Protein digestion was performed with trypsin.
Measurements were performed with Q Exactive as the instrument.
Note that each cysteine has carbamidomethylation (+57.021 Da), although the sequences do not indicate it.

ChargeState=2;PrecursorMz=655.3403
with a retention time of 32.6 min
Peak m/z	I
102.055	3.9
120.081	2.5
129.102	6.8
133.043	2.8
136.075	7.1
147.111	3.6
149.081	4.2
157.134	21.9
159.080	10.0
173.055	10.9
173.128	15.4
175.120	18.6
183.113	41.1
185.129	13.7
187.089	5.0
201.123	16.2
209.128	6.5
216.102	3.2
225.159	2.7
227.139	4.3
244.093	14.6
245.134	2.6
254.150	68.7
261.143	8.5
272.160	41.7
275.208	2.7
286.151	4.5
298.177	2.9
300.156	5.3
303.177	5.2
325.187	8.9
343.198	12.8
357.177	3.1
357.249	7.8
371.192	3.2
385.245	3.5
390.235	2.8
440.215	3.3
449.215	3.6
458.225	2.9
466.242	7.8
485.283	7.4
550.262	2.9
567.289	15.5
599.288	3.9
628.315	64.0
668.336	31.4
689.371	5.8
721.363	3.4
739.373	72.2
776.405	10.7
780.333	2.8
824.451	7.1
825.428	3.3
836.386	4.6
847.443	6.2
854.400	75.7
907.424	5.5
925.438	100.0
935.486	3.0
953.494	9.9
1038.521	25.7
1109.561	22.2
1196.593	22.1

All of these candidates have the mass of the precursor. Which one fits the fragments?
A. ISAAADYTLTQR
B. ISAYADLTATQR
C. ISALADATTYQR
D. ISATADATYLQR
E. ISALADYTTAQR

C. The matched b and y ions number 8 for A, 7 for B, 14 for C, 7 for D and 11 for E.

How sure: almost certain
Marked peaks: imm(Y) = 136.075; int. AL-CO = 157.134; a2 = 173.128; y1 = 175.120; b2-H2O = 183.113; int. AL = 185.129; b2 = 201.123; b3-H2O = 254.150; b3 = 272.160; y2-NH3 = 286.151; int. LAD = 300.156; y2 = 303.177; int. SALA = 343.198; a4 = 357.249; int. ALAD = 371.192; b4 = 385.245; y3-NH3 = 449.215; y3 = 466.242; y4-NH3 = 550.262; y4 = 567.289; y5 = 668.336; y6-H2O = 721.363; y6 = 739.373; y7-H2O = 836.386; y7 = 854.400; y8-H2O = 907.424; y8 = 925.438; y9 = 1038.521; y10 = 1109.561; y11 = 1196.593